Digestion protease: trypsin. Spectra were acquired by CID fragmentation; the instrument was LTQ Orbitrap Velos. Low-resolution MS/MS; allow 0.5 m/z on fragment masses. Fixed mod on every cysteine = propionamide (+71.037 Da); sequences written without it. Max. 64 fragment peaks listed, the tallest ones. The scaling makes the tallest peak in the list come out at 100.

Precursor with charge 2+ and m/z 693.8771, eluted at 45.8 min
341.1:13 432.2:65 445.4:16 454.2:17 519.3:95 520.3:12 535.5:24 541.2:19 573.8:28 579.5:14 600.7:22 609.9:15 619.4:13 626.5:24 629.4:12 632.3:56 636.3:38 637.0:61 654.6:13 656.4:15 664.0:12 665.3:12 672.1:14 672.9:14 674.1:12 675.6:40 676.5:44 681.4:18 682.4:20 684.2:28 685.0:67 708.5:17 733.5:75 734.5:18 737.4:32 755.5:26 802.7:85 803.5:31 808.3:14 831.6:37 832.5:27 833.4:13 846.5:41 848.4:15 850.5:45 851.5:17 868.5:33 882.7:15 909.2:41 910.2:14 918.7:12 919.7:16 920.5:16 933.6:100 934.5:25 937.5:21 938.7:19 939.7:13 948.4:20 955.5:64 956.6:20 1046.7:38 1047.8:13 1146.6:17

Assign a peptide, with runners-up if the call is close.
NPELSLTLSPTSK (0.99)

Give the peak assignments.
341.1 b3 | 432.2 y4 | 454.2 b4 | 519.3 y5 | 520.3 y5+i | 541.2 b5 | 632.3 y6 | 637.0 y12(2+) | 685.0 p-H2O(2+) | 733.5 y7 | 734.5 y7+i | 737.4 b7-H2O | 755.5 b7 | 846.5 y8 | 850.5 b8-H2O | 868.5 b8 | 933.6 y9 | 934.5 y9+i | 937.5 b9-H2O | 955.5 b9 | 956.6 b9+i | 1046.7 y10 | 1047.8 y10+i

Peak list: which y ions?
y4, y5, y6, y7, y8, y9, y10 and y12.

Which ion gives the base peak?
m/z 933.6 is due to y9, that is, the last 9 residues (SLTLSPTSK), charge 1+.

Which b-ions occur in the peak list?
b3, b4, b5, b7, b8 and b9.

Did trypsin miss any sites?
It has none.